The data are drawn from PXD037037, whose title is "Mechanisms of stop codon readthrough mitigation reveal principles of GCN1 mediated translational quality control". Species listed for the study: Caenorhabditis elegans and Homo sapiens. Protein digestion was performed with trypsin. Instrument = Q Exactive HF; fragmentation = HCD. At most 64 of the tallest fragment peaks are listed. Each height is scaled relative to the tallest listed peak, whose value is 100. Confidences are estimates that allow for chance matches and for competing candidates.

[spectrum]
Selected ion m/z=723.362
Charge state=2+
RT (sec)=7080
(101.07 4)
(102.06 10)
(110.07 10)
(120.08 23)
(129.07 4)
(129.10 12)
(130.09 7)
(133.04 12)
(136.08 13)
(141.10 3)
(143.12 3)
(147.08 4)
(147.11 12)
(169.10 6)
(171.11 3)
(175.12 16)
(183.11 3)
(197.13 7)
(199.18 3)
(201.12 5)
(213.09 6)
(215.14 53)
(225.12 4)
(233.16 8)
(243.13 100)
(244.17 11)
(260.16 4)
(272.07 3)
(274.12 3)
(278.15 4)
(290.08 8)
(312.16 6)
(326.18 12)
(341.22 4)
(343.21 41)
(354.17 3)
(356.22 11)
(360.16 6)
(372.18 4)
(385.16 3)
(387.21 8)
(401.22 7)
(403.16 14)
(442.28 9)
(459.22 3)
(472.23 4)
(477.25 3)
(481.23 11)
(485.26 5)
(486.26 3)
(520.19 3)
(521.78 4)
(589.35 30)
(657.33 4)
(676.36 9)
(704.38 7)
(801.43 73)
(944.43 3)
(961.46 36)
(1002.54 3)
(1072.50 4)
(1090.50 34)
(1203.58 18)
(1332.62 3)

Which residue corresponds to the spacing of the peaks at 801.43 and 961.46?
The step is 160.03; cysteine (C) with carbamidomethylation has residue mass 160.03 and matches it.

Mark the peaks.
ion	m/z
y1	175.12
y3	343.21
y4	442.28
y5	589.35
y6	704.38
y7	801.43
y7^2+	401.22
y8	961.46
y8^2+	481.23
y9	1090.50
y10	1203.58
y11	1332.62
b2	243.13
b3	356.22
b4	485.26
y3-NH3	326.18
y8-NH3	944.43
y8-H2O^2+	472.23
y9-H2O	1072.50
b2-H2O	225.12
a2	215.14
int(PA-CO)	141.10
int(PA)	169.10
int(VP)	197.13
int(PD)	213.09
int(EC(+57.02)-H2O)	272.07
int(EC(+57.02))	290.08
int(EIE-H2O)	354.17
int(PDF)	360.16
int(EIE)	372.18
int(IEC(+57.02)-H2O)	385.16
int(IEC(+57.02))	403.16
int(PDFV)	459.22
int(C(+57.02)PDF)	520.19
Imm-E	102.06
Imm-F	120.08
Imm-C(cam)	133.04

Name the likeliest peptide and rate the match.
LEIEC(+57.02)PDFVPAR (0.99)

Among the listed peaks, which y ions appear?
y1, y3, y4, y5, y6, y7, y8, y9, y10 and y11.

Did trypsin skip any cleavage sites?
No.

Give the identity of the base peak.
The m/z 243.13 peak is b2, meaning the first 2 residues (LE), charge 1+.